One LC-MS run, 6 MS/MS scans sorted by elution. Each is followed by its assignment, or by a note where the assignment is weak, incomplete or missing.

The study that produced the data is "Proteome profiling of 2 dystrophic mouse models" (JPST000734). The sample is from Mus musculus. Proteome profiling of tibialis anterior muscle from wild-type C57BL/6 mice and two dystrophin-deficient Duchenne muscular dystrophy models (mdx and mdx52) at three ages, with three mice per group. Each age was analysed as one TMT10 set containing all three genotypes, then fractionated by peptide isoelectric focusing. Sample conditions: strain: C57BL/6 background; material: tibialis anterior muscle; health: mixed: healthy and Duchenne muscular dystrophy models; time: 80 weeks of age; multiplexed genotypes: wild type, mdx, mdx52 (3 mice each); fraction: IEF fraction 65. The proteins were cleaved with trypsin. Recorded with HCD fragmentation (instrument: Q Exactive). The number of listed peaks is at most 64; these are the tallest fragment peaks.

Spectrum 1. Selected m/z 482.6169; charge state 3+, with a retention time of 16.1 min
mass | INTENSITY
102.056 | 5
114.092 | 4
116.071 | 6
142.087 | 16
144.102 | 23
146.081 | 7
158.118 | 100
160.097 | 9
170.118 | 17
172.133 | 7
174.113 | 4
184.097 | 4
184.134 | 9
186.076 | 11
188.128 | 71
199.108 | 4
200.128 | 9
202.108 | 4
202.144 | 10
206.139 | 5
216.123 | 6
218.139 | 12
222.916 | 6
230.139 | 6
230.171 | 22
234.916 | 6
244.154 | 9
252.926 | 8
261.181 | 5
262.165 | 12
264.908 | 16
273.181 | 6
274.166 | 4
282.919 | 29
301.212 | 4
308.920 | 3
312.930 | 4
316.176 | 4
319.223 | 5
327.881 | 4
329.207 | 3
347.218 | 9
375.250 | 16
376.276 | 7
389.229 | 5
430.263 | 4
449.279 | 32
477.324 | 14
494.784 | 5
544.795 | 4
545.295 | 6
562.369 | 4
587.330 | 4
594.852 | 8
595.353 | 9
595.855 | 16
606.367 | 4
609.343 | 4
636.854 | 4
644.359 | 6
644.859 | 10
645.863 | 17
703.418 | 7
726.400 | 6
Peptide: (+229.16)-K(+100.02)ERPETK(+229.16)
Probability: 40%
Could also be: none
Annotated peaks:
* 102.056 = immonium E
* 230.171 = whole tag
* 376.276 = y1
* 430.263 = y5^2
* 477.324 = y2
* 494.784 = y6^2
* 587.330 = b2
* 606.367 = y3
* 703.418 = y4
* 726.400 = b3-NH3

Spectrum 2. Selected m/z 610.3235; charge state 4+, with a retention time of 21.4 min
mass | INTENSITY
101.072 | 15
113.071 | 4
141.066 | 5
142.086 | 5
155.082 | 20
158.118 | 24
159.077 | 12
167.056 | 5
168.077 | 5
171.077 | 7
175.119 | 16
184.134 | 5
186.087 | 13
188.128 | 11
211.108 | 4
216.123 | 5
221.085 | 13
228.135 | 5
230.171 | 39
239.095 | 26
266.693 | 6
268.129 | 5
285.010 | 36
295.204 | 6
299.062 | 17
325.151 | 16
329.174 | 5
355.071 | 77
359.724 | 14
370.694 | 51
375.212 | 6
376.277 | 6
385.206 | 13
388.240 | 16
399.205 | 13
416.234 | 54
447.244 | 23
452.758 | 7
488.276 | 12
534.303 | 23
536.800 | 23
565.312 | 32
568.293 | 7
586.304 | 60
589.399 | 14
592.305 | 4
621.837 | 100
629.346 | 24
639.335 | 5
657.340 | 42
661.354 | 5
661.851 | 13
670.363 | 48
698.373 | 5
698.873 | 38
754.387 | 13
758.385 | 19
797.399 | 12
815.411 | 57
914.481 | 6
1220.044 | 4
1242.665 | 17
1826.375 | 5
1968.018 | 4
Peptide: (+229.16)-GEP(+15.99)GATGVQGPP(+15.99)GPAGEEGK(+229.16)R
Probability: 75%
Could also be: none
Annotated peaks:
* 101.072 = immonium Q
* 141.066 = int TG-H2O
* 155.082 = int GP
* 159.077 = int TG
* 171.077 = int P(+15.99)G
* 175.119 = y1
* 186.087 = int QG
* 211.108 = int PP(+15.99)
* 228.135 = int VQ
* 230.171 = whole tag
* 266.693 = y2^2
* 268.129 = int GPP(+15.99)
* 295.204 = y3^2
* 325.151 = int GPP(+15.99)G
* 359.724 = y4^2
* 388.240 = a2
* 416.234 = b2
* 447.244 = y11^3
* 452.758 = y6^2
* 488.276 = y7^2
* 536.800 = y8^2
* 565.312 = y9^2
* 568.293 = b4-H2O
* 586.304 = b4
* 589.399 = y3
* 621.837 = y10^2
* 629.346 = a5
* 639.335 = b5-H2O
* 657.340 = b5
* 661.354 = y11-H2O^2
* 661.851 = y11-NH3^2
* 670.363 = y11^2
* 698.873 = y12^2
* 754.387 = y13-NH3^2
* 758.385 = b6
* 797.399 = b7-H2O
* 815.411 = b7
* 914.481 = b8
* 1242.665 = y10

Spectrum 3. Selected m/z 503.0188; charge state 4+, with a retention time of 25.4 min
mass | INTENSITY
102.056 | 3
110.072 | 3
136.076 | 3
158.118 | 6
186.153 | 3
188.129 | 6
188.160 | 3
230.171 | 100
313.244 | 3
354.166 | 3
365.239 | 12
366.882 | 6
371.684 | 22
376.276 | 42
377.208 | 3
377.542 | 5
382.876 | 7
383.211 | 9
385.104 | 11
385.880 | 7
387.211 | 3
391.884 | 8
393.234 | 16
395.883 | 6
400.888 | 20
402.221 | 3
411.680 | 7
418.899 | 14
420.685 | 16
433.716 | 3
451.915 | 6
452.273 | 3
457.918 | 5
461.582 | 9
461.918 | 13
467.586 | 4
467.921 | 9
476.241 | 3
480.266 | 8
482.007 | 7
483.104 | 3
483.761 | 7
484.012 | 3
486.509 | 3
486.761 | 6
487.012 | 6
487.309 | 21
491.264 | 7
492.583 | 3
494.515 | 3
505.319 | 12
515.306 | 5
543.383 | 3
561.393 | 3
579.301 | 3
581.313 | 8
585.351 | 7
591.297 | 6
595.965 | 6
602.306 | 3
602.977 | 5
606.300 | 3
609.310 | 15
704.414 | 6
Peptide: (+229.16)-YSESVK(+229.16)DAQEK(+229.16) plus a calcium ion in place of two protons (+37.947 Da), site not determined
Probability: 90%
Could also be: none
Organism: Mus musculus
Annotated peaks:
* 102.056 = immonium E
* 136.076 = immonium Y
* 230.171 = whole tag
* 365.239 = a1
* 371.684 = y4^2
* 376.276 = y1
* 393.234 = b1
* 420.685 = y5-NH3^2
* 452.273 = a2
* 467.586 = y8^3
* 480.266 = b2
* 581.313 = a3
* 591.297 = b3-H2O
* 609.310 = b3

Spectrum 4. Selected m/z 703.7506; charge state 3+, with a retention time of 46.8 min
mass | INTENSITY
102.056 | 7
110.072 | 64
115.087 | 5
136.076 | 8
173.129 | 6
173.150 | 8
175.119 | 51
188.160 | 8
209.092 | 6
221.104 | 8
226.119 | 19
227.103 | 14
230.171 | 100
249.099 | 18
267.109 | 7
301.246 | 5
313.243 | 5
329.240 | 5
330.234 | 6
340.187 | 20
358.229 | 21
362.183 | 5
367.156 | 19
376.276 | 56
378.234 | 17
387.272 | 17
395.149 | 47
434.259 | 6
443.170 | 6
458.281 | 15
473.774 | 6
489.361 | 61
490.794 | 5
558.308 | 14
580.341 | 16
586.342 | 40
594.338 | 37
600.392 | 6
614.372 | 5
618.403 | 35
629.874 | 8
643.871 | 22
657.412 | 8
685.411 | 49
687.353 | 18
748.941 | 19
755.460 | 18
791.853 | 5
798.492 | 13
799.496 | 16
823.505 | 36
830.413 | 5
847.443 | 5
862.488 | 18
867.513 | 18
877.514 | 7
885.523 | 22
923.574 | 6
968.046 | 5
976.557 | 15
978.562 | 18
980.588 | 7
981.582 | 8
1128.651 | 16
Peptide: (+229.16)-QAEEE(+14.02)K(+229.16)VPLPELVR
Probability: 85%
Could also be: none
Calculated monoisotopic mass: 2108.2247 Da; Bonds covered: 9 of 13; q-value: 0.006; Organism: Mus musculus
Annotated peaks:
* 102.056 = immonium E
* 175.119 = y1
* 230.171 = whole tag
* 330.234 = a1
* 340.187 = int LPE
* 358.229 = b1
* 387.272 = y3
* 558.308 = b3
* 594.338 = b6^2
* 600.392 = int E(+14.02)K(+229.16)V
* 643.871 = b7^2
* 687.353 = b4
* 748.941 = b9^2
* 823.505 = y7
* 830.413 = b5
* 867.513 = y13-H2O^2

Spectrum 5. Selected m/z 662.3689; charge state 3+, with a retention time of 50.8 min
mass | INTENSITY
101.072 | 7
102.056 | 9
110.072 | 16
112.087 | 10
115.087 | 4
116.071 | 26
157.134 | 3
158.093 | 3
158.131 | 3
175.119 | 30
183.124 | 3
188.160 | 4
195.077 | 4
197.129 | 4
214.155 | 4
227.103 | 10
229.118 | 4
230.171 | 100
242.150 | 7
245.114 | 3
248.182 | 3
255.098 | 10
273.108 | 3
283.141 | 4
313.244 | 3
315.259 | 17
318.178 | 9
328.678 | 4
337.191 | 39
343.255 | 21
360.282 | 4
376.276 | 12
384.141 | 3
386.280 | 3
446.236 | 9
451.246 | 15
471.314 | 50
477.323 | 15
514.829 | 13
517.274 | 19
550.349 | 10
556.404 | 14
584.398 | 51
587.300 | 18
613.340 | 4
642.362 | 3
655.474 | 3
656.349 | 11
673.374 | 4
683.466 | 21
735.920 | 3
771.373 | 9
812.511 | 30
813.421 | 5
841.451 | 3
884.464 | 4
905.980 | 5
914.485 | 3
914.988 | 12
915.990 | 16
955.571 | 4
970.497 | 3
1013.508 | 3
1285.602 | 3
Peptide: (+229.16)-IQLVEE(+14.02)ELDRAQE(+14.02)R
Probability: 90%
Could also be: none
Calculated monoisotopic mass: 1984.0792 Da; Bonds covered: 12 of 13
Annotated peaks:
* 101.072 = immonium Q
* 102.056 = immonium E
* 112.087 = immonium R-NH3
* 158.093 = y1-NH3
* 175.119 = y1
* 214.155 = int QL-CO
* 229.118 = int VE
* 230.171 = whole tag
* 242.150 = int QL
* 245.114 = int EE(+14.02)-CO
* 255.098 = int EE(+14.02)-H2O
* 273.108 = int EE(+14.02)
* 315.259 = a1
* 318.178 = y2
* 328.678 = y5-NH3^2
* 337.191 = y5^2
* 343.255 = b1
* 446.236 = y3
* 451.246 = y7^2
* 471.314 = b2
* 517.274 = y4
* 556.404 = a3
* 584.398 = b3
* 587.300 = y9^2
* 655.474 = a4
* 656.349 = y5-NH3
* 673.374 = y5
* 683.466 = b4
* 771.373 = y6-NH3
* 812.511 = b5
* 884.464 = y7-NH3
* 955.571 = b6
* 1013.508 = y8-NH3
* 1285.602 = y10-NH3

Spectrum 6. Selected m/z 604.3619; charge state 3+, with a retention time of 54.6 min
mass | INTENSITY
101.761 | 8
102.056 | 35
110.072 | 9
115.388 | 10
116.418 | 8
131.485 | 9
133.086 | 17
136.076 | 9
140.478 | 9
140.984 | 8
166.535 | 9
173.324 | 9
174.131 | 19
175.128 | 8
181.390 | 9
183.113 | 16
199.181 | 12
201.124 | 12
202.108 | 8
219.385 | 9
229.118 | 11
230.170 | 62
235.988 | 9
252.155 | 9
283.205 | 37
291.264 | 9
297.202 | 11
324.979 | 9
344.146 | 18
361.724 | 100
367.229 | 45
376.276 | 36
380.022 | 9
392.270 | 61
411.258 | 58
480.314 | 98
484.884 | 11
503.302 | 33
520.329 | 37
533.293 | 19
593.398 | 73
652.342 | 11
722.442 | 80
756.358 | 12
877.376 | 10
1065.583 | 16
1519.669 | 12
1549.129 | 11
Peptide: (+229.16)-HLLEQTNPRGGK(+229.16) via the M+3 peak
Probability: 98%
Could also be: none
Calculated monoisotopic mass: 1807.0470 Da; Bonds covered: 6 of 11; Organism: Mus musculus
Annotated peaks:
* 102.056 = immonium E
* 110.072 = immonium H
* 230.170 = whole tag
* 297.202 = b3^2
* 361.724 = b4^2
* 367.229 = b1
* 376.276 = y1
* 480.314 = b2
* 533.293 = b7^2
* 593.398 = b3
* 722.442 = b4
* 1065.583 = b7